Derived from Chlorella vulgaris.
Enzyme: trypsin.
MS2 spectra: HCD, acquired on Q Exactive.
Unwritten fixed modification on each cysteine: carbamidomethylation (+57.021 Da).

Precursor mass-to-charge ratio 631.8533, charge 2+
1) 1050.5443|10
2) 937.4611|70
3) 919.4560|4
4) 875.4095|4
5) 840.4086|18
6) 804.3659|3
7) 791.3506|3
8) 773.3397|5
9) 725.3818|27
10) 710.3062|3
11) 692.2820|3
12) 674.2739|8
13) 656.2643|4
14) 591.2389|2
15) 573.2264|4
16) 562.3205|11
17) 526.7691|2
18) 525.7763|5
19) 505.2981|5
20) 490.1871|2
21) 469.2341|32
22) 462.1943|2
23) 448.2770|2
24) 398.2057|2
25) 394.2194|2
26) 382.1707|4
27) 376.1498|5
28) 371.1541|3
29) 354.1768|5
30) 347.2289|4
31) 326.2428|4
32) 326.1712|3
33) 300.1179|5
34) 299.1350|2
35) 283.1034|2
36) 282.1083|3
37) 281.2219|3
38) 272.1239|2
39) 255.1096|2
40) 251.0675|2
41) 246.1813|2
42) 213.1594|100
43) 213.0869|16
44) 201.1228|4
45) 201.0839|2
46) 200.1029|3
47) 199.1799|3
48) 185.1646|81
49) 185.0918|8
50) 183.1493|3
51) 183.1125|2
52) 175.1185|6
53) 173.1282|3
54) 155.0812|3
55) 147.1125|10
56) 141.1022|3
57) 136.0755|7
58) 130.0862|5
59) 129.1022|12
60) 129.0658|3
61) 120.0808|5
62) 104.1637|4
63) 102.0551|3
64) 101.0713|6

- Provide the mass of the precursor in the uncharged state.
  The expression (m/z − 1.00728) × 2 evaluates to 1261.692 Da.

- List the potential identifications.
    VLLPDYGGTTVK (almost certain)

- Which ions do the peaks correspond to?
  147.1125 → y1
246.1813 → y2
347.2289 → y3
448.2770 → y4
505.2981 → y5
562.3205 → y6
725.3818 → y7
840.4086 → y8
937.4611 → y9
469.2341 → y9^2+
1050.5443 → y10
525.7763 → y10^2+
213.1594 → b2
326.2428 → b3
129.1022 → y1-H2O
130.0862 → y1-NH3
919.4560 → y9-H2O
185.1646 → a2
173.1282 → int TV-CO
183.1125 → int TV-H2O
185.0918 → int PD-CO
201.1228 → int TV
213.0869 → int PD
326.1712 → int LPD
376.1498 → int PDY
591.2389 → int PDYGGT
136.0755 → imm. Y

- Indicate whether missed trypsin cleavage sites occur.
  None were missed.